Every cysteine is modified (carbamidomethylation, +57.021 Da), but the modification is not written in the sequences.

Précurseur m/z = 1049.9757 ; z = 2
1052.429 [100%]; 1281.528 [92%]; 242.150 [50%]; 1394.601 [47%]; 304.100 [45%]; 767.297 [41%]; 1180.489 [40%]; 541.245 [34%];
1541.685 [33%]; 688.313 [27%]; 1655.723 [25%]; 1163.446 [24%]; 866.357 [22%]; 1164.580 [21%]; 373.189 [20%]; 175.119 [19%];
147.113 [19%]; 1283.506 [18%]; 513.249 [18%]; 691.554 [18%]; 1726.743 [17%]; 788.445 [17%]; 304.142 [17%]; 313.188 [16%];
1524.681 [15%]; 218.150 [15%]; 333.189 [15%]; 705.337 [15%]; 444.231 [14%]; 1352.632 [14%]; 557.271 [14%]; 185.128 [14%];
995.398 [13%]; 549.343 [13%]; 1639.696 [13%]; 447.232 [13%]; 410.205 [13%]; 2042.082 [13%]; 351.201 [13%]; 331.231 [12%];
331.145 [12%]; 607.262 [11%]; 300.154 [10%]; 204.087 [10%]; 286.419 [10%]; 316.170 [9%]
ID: GALMANFLTQGEVCCNGTR (prob. 0.99)
Modifications: only the fixed ones; Molecular formula: C85H139N27O29S3; Precursor error: -1.2 ppm; Explained intensity: 66%; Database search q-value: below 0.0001; From protein: 4-trimethylaminobutyraldehyde dehydrogenase (ALDH9A1, Q2KJH9); Residues: 275-293; Precursor neutral mass: 2097.937 Da; Residues the ladder does not order: G1-L3, G17-T18
Assigned peaks: 175.119 [y1]; 333.189 [y3]; 447.232 [y4]; 607.262 [y5]; 767.297 [y6]; 866.357 [y7]; 995.398 [y8]; 1052.429 [y9]; 1180.489 [y10]; 1281.528 [y11]; 1394.601 [y12]; 1541.685 [y13]; 1655.723 [y14]; 1726.743 [y15]; 242.150 [b3]; 373.189 [b4]; 444.231 [b5]; 705.337 [b7]; 1163.446 [y10-NH3]; 1524.681 [y13-NH3]; 541.245 [b6-NH3]; 688.313 [b7-NH3]; 316.170 [ALM internal]
Another precursor seems to contribute: LADCDGDGMLDEEEFALAK (2+), giving 147.113 [y1]; 185.128 [b2]; 218.150 [y2]; 300.154 [b3]; 549.343 [y5]; 1164.580 [y10]; 1352.632 [y12]

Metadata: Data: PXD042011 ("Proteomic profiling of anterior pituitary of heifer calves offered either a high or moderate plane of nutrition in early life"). organism=Bos taurus. The sample: material: anterior pituitary; time: 21 weeks of age. Cleavage enzyme: trypsin. These are HCD spectra acquired on Q Exactive HF.